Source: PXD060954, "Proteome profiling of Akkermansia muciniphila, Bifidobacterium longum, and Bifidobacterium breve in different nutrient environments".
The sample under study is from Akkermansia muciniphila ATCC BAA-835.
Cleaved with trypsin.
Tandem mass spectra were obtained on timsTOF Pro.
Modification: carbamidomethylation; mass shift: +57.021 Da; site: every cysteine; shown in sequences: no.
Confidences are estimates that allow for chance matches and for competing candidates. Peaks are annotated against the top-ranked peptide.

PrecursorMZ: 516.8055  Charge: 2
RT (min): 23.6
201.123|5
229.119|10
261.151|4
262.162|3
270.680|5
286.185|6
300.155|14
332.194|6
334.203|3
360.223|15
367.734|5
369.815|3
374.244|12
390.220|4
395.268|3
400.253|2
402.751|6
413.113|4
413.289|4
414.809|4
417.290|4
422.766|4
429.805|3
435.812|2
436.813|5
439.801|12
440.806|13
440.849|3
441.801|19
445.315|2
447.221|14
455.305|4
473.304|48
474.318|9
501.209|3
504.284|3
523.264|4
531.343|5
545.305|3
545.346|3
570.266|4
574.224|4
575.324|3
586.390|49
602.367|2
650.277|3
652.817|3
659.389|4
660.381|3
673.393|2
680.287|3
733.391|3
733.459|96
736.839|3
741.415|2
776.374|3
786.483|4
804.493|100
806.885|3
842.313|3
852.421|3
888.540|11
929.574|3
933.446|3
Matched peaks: 261.151: y3 +GGK, 360.223: y4 +V, 473.304: y5 +L, 586.390: y6 +L, 733.459: y7 +F, 804.493: y8 +A, 402.751: y8++, 229.119: b2 +DL, 300.155: b3 +A, 447.221: b4 +F, 673.393: b6 +LL, 201.123: a2, 332.194: int LAF, 374.244: int FLL
Candidates: {"DLAFLLVGGK": "near certain"}
Modifications: none | Monoisotopic mass: 1031.6015 Da | Error: -4.9 ppm | Protein: non-specific serine/threonine protein kinase (Amuc_1421, B2UKX1) | Protein positions: 660-669 | Stretches of unproven order: D1-L2, G8-K10